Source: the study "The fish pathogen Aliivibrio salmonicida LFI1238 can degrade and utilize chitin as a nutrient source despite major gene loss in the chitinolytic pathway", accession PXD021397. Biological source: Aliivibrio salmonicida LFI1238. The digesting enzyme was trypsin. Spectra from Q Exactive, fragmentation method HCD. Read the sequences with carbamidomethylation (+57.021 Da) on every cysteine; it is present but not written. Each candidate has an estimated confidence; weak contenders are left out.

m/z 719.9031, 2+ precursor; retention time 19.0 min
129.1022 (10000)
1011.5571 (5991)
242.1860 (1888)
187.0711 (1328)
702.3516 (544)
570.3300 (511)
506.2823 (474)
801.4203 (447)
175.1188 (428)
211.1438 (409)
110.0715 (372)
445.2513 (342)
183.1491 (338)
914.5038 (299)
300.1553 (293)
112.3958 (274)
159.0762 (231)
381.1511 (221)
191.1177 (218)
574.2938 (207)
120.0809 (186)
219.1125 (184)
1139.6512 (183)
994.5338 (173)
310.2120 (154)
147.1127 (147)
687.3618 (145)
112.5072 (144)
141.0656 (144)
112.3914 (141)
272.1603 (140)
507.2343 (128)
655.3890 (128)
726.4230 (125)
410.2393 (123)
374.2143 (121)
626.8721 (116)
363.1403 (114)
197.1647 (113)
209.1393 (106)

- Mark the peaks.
  y9 1011.5571
int(LK) 242.1860
b2 187.0711
y6 702.3516
y10 2+ 570.3300
y9 2+ 506.2823
y7 801.4203
y1 175.1188
int(PL) 211.1438
y4 445.2513
int(PL-CO) 183.1491
y8 914.5038
b3 300.1553
a2 159.0762
y5 574.2938
y10 1139.6512
y9-NH3 994.5338
int(PLV) 310.2120
a3 272.1603
b4-H2O 410.2393
y3 374.2143
y11 2+ 626.8721

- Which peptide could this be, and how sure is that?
  #1 GELKPLVQEAAQR (almost certain)

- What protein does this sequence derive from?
  Glutaredoxin (VSAL_I1859, B6ENQ0), residues 93 to 105.

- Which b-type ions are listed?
  b2 and b3.